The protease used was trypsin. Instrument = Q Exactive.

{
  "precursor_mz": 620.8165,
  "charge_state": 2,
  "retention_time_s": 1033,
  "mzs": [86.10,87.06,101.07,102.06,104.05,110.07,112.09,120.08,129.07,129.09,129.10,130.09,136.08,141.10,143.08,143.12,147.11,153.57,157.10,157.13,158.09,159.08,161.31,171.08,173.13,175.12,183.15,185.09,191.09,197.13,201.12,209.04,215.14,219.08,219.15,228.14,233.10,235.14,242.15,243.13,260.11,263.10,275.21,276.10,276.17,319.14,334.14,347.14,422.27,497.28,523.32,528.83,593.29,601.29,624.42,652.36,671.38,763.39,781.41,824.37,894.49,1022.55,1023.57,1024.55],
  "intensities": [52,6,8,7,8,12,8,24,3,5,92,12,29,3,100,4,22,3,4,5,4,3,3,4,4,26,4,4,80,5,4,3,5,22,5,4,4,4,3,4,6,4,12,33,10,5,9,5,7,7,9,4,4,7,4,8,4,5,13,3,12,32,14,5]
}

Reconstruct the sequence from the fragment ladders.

In neutral form, the 2+ precursor at m/z 620.8165 has a mass of 1239.618 Da.

The y ladder begins at 19.018 (water plus a proton) and is read from the C-terminus:
y1 147.11: +128.09 = K
y2 275.21: +128.10 = K
y3 422.27: +147.06 = F
y4 523.32: +101.05 = T
y5 652.36: +129.04 = E
y6 781.41: +129.05 = E
y7 894.49: +113.08 = L/I
y ion 1022.55: +128.06 = a gap (could be Q, or A + G, in either order)
How far from the last y ion to MH+? 218.08 = a gap (could be A + M(+15.99), or M + S, in either order)

b ions read from the N-terminal end; the starting point is a proton (1.007):
b2 219.08: +218.07 = a gap (could be A + M(+15.99), or M + S, in either order)
b3 276.10: +57.02 = G
b4 347.14: +71.04 = A

So far the sequence reads <gap 218.07>GALEETFKK, with masses in place of the unread parts. Any L could be I.

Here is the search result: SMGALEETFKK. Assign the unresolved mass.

218.07 Da is SM, whose residues add up to 218.073.
Calculated mass 1239.617 Da; observed 1239.618 Da.

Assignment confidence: high
Assignments: Imm-L/I 86.10 | internal-GA-CO 101.07 | Imm-E 102.06 | Imm-M 104.05 | Imm-F 120.08 | internal-GA 129.07 | y1-H2O 129.10 | y1-NH3 130.09 | y1 147.11 | a2 191.09 | internal-LE-CO 215.14 | b2 219.08 | internal-GAL 242.15 | internal-LE 243.13 | internal-MGA 260.11 | y2 275.21 | b3 276.10 | internal-FK 276.17 | a4 319.14 | b4 347.14 | y3 422.27 | y4 523.32 | y5 652.36 | y6-H2O 763.39 | y6 781.41 | y7 894.49 | y9 1022.55